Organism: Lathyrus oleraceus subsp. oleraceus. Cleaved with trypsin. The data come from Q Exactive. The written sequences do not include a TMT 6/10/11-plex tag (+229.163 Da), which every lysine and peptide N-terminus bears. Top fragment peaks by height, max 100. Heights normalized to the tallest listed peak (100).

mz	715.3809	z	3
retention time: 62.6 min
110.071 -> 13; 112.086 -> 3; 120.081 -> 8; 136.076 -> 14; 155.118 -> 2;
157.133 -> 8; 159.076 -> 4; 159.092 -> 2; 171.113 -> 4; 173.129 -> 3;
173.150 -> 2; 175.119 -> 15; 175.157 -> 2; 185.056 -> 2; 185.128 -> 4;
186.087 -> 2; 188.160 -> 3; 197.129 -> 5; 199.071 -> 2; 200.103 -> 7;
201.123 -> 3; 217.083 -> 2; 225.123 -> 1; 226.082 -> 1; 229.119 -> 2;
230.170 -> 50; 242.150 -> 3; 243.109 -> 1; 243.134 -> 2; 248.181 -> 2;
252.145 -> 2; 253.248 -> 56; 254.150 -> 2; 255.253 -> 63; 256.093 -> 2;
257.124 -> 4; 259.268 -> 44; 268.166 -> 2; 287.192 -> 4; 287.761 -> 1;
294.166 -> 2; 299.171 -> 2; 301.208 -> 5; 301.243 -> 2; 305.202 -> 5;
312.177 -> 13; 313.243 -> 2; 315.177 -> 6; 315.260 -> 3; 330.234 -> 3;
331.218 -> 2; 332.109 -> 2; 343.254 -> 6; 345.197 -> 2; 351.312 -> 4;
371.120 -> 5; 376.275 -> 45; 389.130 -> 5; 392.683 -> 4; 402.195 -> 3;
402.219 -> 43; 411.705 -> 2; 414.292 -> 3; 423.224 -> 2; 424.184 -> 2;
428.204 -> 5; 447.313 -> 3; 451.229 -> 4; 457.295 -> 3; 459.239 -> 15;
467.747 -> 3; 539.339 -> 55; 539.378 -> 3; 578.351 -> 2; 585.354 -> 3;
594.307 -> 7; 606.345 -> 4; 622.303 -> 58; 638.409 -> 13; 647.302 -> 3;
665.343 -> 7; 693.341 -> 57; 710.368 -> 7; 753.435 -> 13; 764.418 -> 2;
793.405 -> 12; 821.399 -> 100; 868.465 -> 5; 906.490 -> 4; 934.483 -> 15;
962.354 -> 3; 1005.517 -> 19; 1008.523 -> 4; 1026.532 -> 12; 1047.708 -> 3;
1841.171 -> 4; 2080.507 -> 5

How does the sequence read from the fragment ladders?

Precursor m/z 715.3809 at 3+ works out to 2143.121 Da neutral mass.

Start at 19.018 (water plus a proton) and follow the y series from the C-terminus:
y1 376.275: +357.257 = K(+229.16)
y2 539.339: +163.064 = Y
y3 638.409: +99.070 = V
y4 753.435: +115.026 = D
y5 868.465: +115.030 = D
y7 1026.532: +158.067 = maybe A + S, or G + T; order not shown
Last y -> MH+ (whole peptide): 1117.60 = a gap, not read here

Series: b; read from: N-terminus; start: a proton (1.007):
b1 287.192: +286.185 = G with the terminal +229.16
b2 402.219: +115.027 = possibly D
b3 459.239: +57.020 = G
b4 622.303: +163.064 = Y
b5 693.341: +71.038 = A
b6 821.399: +128.058 = Q
b7 934.483: +113.084 = L/I
b8 1005.517: +71.034 = A

b 1005.517 plus y 1026.532 differs from the neutral mass plus two protons by 113.09 = L/I

What the steps support is G<gap 115.027>GYAQLAL<gap 158.067>DDVYK; they leave the rest open. Leu and Ile weigh the same, so both are written L.

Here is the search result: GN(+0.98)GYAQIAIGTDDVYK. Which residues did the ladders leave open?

N(+0.98) weighs 115.027, for the gap of 115.027.
GT weighs 158.069, for the gap of 158.067.
The whole peptide comes to 2143.120 Da, against 2143.121 measured.

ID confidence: very strong, 99%
Peak labels:
y1 376.275
y2 539.339
y3 638.409
y4 753.435
y5 868.465
y7 1026.532
b1 287.192
b2 402.219
b3 459.239
b4 622.303
b5 693.341
b6 821.399
b7 934.483
b8 1005.517
y7-H2O 1008.523
a4 594.307
a5 665.343
a6 793.405
a7 906.490
int IA-CO 157.133
int GT 159.076
int IG 171.113
int IA 185.128
int TD-H2O 199.071
int AQ 200.103
int TD 217.083
int QI 242.150
int TDD 332.109
int GTDD 389.130
immonium Y 136.076
whole tag 230.170